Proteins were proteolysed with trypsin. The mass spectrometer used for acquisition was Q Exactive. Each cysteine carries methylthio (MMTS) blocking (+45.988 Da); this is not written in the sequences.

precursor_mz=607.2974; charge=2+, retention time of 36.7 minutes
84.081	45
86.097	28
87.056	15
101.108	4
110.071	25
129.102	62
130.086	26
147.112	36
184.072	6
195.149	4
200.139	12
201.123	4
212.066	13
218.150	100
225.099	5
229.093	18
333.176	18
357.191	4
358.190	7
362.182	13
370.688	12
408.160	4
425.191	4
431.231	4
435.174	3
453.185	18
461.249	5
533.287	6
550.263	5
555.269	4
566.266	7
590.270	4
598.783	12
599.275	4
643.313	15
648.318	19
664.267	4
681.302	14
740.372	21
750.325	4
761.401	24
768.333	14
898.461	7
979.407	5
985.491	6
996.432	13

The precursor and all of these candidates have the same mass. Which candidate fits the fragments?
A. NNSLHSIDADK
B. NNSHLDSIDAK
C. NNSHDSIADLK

Final answer: B, NNSHLDSIDAK. Ion matches (b and y): 8 for A, 15 for B and 8 for C.

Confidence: 0.90
Peak annotations:
147.112	y1
218.150	y2
333.176	y3
533.287	y5
648.318	y6
761.401	y7
898.461	y8
985.491	y9
550.263	y10++
229.093	b2
453.185	b4
566.266	b5
681.302	b6
768.333	b7
996.432	b9
129.102	y1-H2O
130.086	y1-NH3
200.139	y2-H2O
201.123	y2-NH3
212.066	b2-NH3
435.174	b4-H2O
664.267	b6-NH3
750.325	b7-H2O
979.407	b9-NH3
87.056	a1
425.191	a4
598.783	precursor-NH3++
225.099	int. SH
84.081	imm. K-NH3
86.097	imm. L/I
101.108	imm. K
110.071	imm. H